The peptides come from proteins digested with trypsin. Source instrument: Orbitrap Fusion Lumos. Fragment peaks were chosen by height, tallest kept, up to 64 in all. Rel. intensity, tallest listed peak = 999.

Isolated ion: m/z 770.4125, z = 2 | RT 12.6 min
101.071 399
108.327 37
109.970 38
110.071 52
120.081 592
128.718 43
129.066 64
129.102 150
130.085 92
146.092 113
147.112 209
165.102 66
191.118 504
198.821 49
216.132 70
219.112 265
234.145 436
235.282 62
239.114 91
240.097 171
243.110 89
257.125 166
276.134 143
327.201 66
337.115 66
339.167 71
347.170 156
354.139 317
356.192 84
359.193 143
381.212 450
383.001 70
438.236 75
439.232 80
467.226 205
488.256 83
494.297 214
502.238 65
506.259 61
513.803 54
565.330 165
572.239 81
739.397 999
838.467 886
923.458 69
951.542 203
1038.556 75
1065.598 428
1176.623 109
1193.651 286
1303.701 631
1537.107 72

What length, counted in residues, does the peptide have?
14 residues in total.

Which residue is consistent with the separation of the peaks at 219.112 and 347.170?
For a gap of 128.058, the match is glutamine (Q), with residue mass 128.059.

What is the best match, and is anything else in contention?
AFQQNLVSSALFSK
Probability correct: 0.99
Other contenders: none in contention

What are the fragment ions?
imm. Q at 101.071; imm. F at 120.081; y1-18 at 129.102; y1-17 at 130.085; y1 at 147.112; a2 at 191.118; y2-18 at 216.132; b2 at 219.112; y2 at 234.145; internal QN at 243.110; internal QQ at 257.125; internal FQ at 276.134; internal NLV at 327.201; b3 at 347.170; internal QNL at 356.192; internal SSAL at 359.193; y3 at 381.212; y4 at 494.297; y5 at 565.330; b5-17 at 572.239; y7 at 739.397; y8 at 838.467; y9 at 951.542; y10 at 1065.598; y11-17 at 1176.623; y11 at 1193.651; y12-18 at 1303.701

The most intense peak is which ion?
m/z 739.397 is identified as y7, representing the last 7 residues (SSALFSK), charge 1+.